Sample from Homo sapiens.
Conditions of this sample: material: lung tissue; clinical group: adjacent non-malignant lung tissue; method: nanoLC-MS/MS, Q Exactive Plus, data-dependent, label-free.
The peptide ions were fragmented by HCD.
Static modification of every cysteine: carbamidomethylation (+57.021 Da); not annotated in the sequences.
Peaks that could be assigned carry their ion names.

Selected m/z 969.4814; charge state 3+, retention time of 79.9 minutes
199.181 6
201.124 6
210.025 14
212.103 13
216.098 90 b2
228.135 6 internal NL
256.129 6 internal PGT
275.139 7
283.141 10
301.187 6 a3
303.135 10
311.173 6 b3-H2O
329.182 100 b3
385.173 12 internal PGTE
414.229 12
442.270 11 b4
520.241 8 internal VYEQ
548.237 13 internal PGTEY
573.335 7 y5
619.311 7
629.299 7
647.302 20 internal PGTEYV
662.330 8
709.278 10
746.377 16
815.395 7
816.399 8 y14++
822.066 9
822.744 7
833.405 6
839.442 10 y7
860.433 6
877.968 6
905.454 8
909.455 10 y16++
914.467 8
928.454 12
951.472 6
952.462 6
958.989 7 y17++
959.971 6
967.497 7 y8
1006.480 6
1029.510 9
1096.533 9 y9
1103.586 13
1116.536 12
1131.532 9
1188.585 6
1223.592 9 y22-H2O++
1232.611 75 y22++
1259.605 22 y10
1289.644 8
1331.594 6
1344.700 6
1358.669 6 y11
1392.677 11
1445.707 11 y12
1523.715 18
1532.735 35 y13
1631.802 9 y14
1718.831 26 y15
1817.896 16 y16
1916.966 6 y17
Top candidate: TNLLPGTEYVVSVSSVYEQHESTPLR as its M+1 isotope
Chance of being right: 0.90
Runners-up: none
PTMs: none; Formula: C128H201N33O44; Intensity explained: 64%; Protein: Fibronectin (FN1, P02751); Precursor neutral mass: 2905.422 Da (M+1 peak); Stretches of unproven order: T1-N2, P5-Y9, H20-E21, S22-R26